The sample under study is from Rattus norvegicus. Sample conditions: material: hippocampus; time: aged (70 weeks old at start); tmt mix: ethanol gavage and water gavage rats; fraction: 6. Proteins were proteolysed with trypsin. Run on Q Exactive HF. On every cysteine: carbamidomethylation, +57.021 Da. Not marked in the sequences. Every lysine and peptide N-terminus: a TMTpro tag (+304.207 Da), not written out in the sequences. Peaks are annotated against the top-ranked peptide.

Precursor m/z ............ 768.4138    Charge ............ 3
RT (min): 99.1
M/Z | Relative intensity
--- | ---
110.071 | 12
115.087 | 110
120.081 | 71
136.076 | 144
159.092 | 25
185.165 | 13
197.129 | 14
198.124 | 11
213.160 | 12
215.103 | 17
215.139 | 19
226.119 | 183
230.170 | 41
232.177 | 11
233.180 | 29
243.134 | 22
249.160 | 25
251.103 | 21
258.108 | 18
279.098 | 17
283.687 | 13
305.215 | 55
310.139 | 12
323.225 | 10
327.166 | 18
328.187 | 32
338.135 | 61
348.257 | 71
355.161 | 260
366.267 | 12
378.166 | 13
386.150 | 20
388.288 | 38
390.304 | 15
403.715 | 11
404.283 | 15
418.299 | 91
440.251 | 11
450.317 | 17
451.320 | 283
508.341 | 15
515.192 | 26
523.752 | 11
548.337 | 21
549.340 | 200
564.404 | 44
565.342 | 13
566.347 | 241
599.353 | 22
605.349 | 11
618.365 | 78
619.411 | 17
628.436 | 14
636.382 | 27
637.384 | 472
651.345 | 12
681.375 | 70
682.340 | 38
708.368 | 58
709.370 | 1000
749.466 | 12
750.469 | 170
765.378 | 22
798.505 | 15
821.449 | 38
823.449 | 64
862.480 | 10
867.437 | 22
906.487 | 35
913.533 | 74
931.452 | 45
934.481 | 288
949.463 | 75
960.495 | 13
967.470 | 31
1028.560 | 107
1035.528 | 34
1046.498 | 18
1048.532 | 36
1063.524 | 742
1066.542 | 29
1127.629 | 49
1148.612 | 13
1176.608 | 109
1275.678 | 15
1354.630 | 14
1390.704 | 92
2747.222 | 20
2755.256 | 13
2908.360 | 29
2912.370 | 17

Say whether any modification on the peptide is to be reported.
Nope.

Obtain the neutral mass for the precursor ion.
Applying (m/z − 1.00728) × 3 yields 2302.220 Da.

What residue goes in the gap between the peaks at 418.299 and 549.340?
A difference of 131.041 is observed; it matches methionine (M), residue mass 131.040.

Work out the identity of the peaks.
{"y1 +K": 451.320, "y2 +D": 566.347, "y3 +A": 637.384, "y4 +I": 750.469, "y5 +Y": 913.533, "y6 +D": 1028.560, "y7 +V": 1127.629, "b1 +L": 418.299, "b2 +M": 549.340, "b3 +C": 709.370, "b5 +PQ": 934.481, "b6 +E": 1063.524, "b7 +I": 1176.608, "b8 +V": 1275.678, "b9 +D": 1390.704, "y2-H2O": 548.337, "b6-NH3": 1046.498, "a1": 390.304, "a3": 681.375, "a5": 906.487, "a6": 1035.528, "a7": 1148.612, "internal IV-CO": 185.165, "internal PQ-CO": 198.124, "internal IV": 213.160, "internal VD": 215.103, "internal EI-CO": 215.139, "internal PQ": 226.119, "internal EI": 243.134, "internal DY-CO": 251.103, "internal QE": 258.108, "internal DY": 279.098, "internal IVD": 328.187, "internal PQE": 355.161, "internal VDY": 378.166, "internal CPQ": 386.150, "internal CPQE": 515.192, "internal PQEIVD": 682.340, "Y immonium": 136.076, "whole tag": 305.215}

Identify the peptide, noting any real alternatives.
{"LMCPQEIVDYIADK": "99%"}

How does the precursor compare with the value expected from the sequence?
The theoretical m/z is 768.4139, which gives an error of -0.1 ppm.